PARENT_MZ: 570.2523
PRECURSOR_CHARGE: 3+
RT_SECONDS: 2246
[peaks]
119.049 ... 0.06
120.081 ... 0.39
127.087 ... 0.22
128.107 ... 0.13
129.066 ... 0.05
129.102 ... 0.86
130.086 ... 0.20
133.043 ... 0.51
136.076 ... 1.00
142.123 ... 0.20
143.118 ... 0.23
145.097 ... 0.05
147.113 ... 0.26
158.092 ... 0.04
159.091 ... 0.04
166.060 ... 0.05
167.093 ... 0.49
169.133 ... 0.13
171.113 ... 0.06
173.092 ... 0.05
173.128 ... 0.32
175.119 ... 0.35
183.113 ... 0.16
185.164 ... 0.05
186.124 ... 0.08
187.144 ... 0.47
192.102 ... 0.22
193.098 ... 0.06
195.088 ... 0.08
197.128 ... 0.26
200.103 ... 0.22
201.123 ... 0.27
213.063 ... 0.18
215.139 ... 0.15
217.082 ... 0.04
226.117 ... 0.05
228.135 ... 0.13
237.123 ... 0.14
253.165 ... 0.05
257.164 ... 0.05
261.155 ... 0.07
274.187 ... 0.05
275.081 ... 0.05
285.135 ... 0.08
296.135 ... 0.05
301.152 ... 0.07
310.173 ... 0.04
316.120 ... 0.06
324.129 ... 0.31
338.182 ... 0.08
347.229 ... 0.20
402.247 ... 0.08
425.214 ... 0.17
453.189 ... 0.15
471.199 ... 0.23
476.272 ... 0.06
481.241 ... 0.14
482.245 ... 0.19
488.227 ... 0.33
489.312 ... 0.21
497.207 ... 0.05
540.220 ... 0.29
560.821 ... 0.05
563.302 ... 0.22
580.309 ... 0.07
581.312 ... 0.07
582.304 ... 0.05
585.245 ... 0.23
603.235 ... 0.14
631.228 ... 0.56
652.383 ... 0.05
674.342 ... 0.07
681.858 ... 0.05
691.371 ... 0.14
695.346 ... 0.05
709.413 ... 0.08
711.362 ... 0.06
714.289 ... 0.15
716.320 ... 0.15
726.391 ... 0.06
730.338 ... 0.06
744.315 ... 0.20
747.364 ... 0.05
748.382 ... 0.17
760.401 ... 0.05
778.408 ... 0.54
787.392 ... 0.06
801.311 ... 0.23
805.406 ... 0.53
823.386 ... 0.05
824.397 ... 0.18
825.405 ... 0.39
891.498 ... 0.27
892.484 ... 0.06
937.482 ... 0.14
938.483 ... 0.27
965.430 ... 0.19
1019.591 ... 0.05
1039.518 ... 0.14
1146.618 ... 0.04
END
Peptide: H[+57.0215]EFC[+57.0215]LC[+57.0215]GGQSETVK (fair); [+57.0215]-HEFC[+57.0215]LC[+57.0215]GGQSETVK (speculative)
Same sequence; the site is what is uncertain.
Observed mass: 1707.735 Da
What each peak is for the leading candidate:
120.081  imm. F
129.102  y1-H2O
130.086  y1-NH3
133.043  imm. C(cam)
147.113  y1
167.093  a1
275.081  int. C[+57.0215]GG
296.135  a2
316.120  b4++
324.129  b2
347.229  y3
453.189  b3-H2O
471.199  b3
476.272  y4
563.302  y5
603.235  a4
631.228  b4
674.342  y6-NH3
691.371  y6
716.320  a5
744.315  b5
748.382  y7
787.392  y8-H2O
805.406  y8
965.430  y9

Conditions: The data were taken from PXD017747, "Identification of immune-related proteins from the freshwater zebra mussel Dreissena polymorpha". Sample species: Dreissena polymorpha. Protease: trypsin. These spectra were measured on Q Exactive HF.